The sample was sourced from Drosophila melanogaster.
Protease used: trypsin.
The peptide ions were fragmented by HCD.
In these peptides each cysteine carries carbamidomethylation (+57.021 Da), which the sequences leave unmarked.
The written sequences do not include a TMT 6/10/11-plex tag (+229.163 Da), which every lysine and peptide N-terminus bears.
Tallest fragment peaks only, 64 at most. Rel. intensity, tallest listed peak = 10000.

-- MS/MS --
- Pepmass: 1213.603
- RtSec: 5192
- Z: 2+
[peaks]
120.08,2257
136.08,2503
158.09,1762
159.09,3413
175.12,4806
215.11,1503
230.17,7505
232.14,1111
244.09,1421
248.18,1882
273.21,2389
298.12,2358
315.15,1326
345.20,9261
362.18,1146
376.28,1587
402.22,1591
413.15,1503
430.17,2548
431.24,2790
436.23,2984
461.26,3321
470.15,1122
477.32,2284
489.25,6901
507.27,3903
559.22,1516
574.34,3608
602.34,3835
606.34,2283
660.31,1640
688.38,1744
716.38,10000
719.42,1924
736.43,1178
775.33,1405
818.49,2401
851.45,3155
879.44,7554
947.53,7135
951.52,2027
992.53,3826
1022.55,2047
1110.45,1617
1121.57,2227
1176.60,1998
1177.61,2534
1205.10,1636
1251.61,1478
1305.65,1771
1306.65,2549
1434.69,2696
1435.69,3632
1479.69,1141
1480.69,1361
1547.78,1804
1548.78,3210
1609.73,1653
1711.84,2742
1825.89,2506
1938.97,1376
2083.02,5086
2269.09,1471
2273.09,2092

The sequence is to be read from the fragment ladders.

The precursor at m/z 1213.603 with charge 2+ has a neutral mass of 2425.191 Da.

Series: y; read from: C-terminus; start: water plus a proton (19.018):
y1 175.12: +156.10 = R
y2 232.14: +57.02 = G
y4 436.23: +204.09 = a mass that would fit F + G
y5 507.27: +71.04 = A
y6 606.34: +99.07 = V
y7 719.42: +113.08 = L/I
y8 818.49: +99.07 = V
y9 947.53: +129.04 = E
y11 1176.60: +229.07 = a mass that would fit D + N
y12 1305.65: +129.05 = E
y13 1434.69: +129.04 = E
y14 1547.78: +113.09 = L/I
Delta mass, final y ion to intact peptide (MH+): 878.42 = residues left unassigned

The b series is read from the N-terminus and starts from a proton (1.007):
b1 345.20: +344.19 = D with the terminal +229.16
b2 402.22: +57.02 = G
b3 489.25: +87.03 = S
b4 602.34: +113.09 = L/I
b5 716.38: +114.04 = N
b6 879.44: +163.06 = Y
b7 992.53: +113.09 = L/I
b8 1121.57: +129.04 = E
b? 1479.69: +358.12 = residues left unassigned

What the steps support is DGSLNYLEE[229.07 Da]EVLVA[204.09 Da]GR; they leave the rest open. L = Leu or Ile.

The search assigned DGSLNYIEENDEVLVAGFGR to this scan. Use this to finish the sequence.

ND accounts for the 229.07 gap (calc. 229.070).
GF accounts for the 204.09 gap (calc. 204.090).
The whole peptide comes to 2425.196 Da, against 2425.191 measured.

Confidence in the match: confident, 99%
Peak annotations:
  120.08 imm F
  136.08 imm Y
  158.09 y1-NH3
  175.12 y1
  215.11 y2-NH3
  230.17 intact tag
  232.14 y2
  244.09 int. EN
  345.20 b1
  362.18 y3-NH3
  402.22 b2
  436.23 y4
  461.26 a3
  489.25 b3
  507.27 y5
  574.34 a4
  602.34 b4
  606.34 y6
  688.38 a5
  716.38 b5
  719.42 y7
  818.49 y8
  851.45 a6
  879.44 b6
  947.53 y9
  992.53 b7
  1121.57 b8
  1176.60 y11
  1177.61 y11 13C
  1205.10 p-NH3++
  1305.65 y12
  1306.65 y12 13C
  1434.69 y13
  1435.69 y13 13C
  1479.69 b11
  1480.69 b11 13C
  1547.78 y14
  1548.78 y14 13C